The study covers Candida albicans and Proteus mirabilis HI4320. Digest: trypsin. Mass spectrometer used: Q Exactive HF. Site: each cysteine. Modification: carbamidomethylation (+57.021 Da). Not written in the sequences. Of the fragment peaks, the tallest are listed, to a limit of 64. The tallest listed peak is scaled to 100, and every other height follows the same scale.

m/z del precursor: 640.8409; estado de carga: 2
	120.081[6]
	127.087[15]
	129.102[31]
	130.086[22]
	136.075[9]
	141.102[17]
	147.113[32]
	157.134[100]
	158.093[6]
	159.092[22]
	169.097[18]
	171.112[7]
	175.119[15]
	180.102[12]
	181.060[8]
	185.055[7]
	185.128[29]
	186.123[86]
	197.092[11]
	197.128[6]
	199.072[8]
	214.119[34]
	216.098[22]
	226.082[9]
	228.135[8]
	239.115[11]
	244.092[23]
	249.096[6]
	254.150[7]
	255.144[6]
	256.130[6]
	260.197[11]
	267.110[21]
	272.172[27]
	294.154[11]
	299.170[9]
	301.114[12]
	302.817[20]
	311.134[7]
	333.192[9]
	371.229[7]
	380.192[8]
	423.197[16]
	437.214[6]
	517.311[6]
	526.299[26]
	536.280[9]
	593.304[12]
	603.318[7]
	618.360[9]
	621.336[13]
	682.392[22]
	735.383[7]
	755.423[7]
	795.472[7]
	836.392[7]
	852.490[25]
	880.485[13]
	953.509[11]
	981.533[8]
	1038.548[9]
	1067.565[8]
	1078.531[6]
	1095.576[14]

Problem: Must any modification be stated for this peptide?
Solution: No modification to report.

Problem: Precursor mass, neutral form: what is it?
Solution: Applying (m/z − 1.00728) × 2 yields 1279.667 Da.

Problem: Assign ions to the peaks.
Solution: 147.113 is y(1), 333.192 is y(2), 517.311 is y(4), 618.360 is y(5), 755.423 is y(6), 1067.565 is y(9), 214.119 is b(2), 129.102 is y(1)-H2O, 130.086 is y(1)-NH3, 197.092 is b(2)-NH3, 311.134 is b(3)-NH3, 186.123 is a(2), 437.214 is int(PTHT), 621.336 is int(PTHTLA), 159.092 is W immonium

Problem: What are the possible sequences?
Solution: NVNPTHTLAWK
Match confidence: very strong, 99%
Probable second peptide in the scan: AINEGLGVHELK, 2+, precursor 640.35. Ions: 185.128 is b(2), 260.197 is y(2), 299.170 is b(3), 526.299 is y(4), 682.392 is y(6), 795.472 is y(7), 852.490 is y(8), 981.533 is y(9), 1095.576 is y(10)